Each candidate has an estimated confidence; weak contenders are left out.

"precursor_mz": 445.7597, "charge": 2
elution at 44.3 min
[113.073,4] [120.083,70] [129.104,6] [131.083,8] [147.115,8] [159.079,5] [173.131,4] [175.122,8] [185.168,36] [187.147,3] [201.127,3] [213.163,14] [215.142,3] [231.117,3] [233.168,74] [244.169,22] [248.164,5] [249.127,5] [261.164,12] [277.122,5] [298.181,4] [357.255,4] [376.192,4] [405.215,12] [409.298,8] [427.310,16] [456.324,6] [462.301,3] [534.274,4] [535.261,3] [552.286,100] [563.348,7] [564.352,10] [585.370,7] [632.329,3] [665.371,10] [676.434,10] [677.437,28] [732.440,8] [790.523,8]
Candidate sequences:
#1 GTFEVLPK (highly likely, 95%)
PTMs: none
Chemical formula: C42H67N9O12
Calculated mass: 889.4909 Da
Explained intensity: 27%
Bonds covered: 6 of 7
Observed mass: 889.505 Da
Specificity: one end was not made by the enzyme
Labelled peaks: 120.083 is imm. F; 129.104 is y1-H2O; 131.083 is a2; 147.115 is y1; 159.079 is b2; 244.169 is y2; 357.255 is y3; 376.192 is int. FEV; 456.324 is y4; 585.370 is y5; 732.440 is y6

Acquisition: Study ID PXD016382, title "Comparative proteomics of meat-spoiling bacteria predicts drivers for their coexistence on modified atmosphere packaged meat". Conditions of this sample: material: bacterial cells; medium: meat simulation medium; time: exponential growth phase. The digestion used trypsin. Data were collected with HCD fragmentation on Q Exactive HF-X.